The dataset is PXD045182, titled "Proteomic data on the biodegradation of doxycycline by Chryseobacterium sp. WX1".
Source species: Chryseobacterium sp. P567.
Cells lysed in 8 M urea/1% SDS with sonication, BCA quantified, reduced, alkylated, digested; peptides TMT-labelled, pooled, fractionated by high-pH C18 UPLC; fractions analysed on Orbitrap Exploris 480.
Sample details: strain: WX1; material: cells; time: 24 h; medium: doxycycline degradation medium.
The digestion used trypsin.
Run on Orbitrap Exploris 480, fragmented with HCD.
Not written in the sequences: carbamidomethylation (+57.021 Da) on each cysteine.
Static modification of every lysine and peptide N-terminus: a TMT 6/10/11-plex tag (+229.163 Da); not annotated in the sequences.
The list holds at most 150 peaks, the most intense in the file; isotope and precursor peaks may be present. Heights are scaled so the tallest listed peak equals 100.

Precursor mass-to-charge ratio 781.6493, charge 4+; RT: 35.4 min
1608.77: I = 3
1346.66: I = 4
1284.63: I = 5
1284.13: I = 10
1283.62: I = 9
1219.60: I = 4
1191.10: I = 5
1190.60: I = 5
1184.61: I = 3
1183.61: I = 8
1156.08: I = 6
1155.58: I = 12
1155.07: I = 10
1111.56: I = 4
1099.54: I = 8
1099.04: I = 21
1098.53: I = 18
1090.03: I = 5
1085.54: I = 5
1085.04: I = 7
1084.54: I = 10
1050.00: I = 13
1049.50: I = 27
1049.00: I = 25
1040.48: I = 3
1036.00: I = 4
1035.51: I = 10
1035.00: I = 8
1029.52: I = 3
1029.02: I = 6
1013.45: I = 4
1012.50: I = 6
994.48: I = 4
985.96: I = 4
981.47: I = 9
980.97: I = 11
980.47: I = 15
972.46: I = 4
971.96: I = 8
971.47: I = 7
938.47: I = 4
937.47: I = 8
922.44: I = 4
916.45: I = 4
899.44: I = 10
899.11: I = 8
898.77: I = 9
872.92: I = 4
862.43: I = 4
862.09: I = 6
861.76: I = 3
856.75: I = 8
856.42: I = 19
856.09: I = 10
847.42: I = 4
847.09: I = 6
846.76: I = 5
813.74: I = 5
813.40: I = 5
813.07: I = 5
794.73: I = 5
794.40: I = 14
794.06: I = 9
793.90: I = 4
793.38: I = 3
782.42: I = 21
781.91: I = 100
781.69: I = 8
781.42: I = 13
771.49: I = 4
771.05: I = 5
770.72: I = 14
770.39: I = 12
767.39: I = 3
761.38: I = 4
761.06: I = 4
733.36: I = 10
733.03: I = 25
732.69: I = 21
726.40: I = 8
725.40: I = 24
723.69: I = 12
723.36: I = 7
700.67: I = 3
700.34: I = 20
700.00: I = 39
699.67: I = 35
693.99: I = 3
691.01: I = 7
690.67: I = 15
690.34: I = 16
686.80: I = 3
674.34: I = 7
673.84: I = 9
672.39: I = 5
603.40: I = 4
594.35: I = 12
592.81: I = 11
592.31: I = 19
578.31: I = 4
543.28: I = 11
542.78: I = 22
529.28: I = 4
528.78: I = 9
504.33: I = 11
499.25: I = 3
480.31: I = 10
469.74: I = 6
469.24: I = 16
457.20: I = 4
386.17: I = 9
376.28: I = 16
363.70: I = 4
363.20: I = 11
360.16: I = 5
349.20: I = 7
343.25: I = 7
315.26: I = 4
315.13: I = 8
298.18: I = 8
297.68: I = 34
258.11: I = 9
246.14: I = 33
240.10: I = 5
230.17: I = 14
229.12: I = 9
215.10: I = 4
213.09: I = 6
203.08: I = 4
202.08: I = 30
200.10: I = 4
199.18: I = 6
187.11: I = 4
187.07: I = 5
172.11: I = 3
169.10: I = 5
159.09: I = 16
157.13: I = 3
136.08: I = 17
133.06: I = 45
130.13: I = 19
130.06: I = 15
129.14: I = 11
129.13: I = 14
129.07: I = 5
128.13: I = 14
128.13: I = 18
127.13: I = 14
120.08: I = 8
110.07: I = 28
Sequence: IHNMPDFVYFNHSQHVIAGEQAIIN (confidence 0.99)
Calculated mass: 3122.5599 Da
Bond coverage: 20 of 24
Ion assignments: 133.06 [y1], 246.14 [y2], 343.25 [b1], 480.31 [b2], 594.35 [b3], 297.68 [b3^2], 725.40 [b4], 363.20 [b4^2], 937.47 [b6], 469.24 [b6^2], 1084.54 [b7], 542.78 [b7^2], 1183.61 [b8], 592.31 [b8^2], 1346.66 [b9], 673.84 [b9^2], 872.92 [b12^2], 916.45 [b13^2], 980.47 [b14^2], 1049.00 [b15^2], 699.67 [b15^3], 1098.53 [b16^2], 732.69 [b16^3], 1155.07 [b17^2], 770.39 [b17^3], 1190.60 [b18^2], 794.06 [b18^3], 813.07 [b19^3], 1283.62 [b20^2], 856.09 [b20^3], 898.77 [b21^3], 229.12 [y2-NH3], 971.47 [b14-H2O^2], 1040.48 [b15-NH3^2], 1090.03 [b16-NH3^2], 315.26 [a1], 129.07 [AG internal], 172.11 [QA-CO internal], 187.07 [GE internal], 200.10 [QA internal], 213.09 [PD internal], 240.10 [EQ-H2O internal], 258.11 [EQ internal], 315.13 [GEQ internal], 360.16 [PDF internal], 386.17 [AGEQ internal], 110.07 [H immonium], 120.08 [F immonium], 136.08 [Y immonium], 230.17 [intact tag], 127.13 [reporter], 128.13 [reporter], 128.13 [reporter], 129.13 [reporter], 129.14 [reporter], 130.13 [reporter], 298.18 [b3^2 isotope], 363.70 [b4^2 isotope], 469.74 [b6^2 isotope], 543.28 [b7^2 isotope], 592.81 [b8^2 isotope], 674.34 [b9^2 isotope], 700.00 [b15^3 isotope], 700.34 [b15^3 2nd isotope], 700.67 [b15^3 3rd isotope], 726.40 [b4 isotope], 733.03 [b16^3 isotope], 733.36 [b16^3 2nd isotope], 770.72 [b17^3 isotope], 771.05 [b17^3 2nd isotope], 794.40 [b18^3 isotope], 794.73 [b18^3 2nd isotope], 813.40 [b19^3 isotope], 813.74 [b19^3 2nd isotope], 856.42 [b20^3 isotope], 856.75 [b20^3 2nd isotope], 899.11 [b21^3 isotope], 899.44 [b21^3 2nd isotope], 938.47 [b6 isotope], 971.96 [b14-H2O^2 isotope], 972.46 [b14-H2O^2 2nd isotope], 980.97 [b14^2 isotope], 981.47 [b14^2 2nd isotope], 1049.50 [b15^2 isotope], 1050.00 [b15^2 2nd isotope], 1085.54 [b7 isotope], 1099.04 [b16^2 isotope], 1099.54 [b16^2 2nd isotope], 1155.58 [b17^2 isotope], 1156.08 [b17^2 2nd isotope], 1184.61 [b8 isotope], 1191.10 [b18^2 isotope], 1284.13 [b20^2 isotope], 1284.63 [b20^2 2nd isotope]